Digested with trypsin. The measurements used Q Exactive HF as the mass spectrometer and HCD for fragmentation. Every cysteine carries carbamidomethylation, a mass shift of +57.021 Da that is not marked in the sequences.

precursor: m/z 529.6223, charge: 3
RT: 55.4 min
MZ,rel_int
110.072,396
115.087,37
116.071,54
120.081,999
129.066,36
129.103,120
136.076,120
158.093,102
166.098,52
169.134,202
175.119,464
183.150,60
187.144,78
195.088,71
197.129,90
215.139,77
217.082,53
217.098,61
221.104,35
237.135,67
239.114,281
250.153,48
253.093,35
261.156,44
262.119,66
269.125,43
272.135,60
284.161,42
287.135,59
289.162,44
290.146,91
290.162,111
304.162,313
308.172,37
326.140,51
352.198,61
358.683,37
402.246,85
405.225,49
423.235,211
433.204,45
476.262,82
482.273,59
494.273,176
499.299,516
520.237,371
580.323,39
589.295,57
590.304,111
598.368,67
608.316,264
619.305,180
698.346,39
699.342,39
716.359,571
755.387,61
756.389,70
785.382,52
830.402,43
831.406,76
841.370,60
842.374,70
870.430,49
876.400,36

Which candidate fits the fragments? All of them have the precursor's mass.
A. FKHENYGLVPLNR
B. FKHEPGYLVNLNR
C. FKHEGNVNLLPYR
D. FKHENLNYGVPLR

Answer: A
The matched b and y ions number 7 for A, 3 for B, 1 for C and 1 for D.

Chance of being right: 98%
Assigned peaks:
175.119,y1
289.162,y2
402.246,y3
499.299,y4
250.153,y4++
598.368,y5
876.400,b7
158.093,y1-NH3
272.135,y2-NH3
482.273,y4-NH3
110.072,imm(H)
120.081,imm(F)
136.076,imm(Y)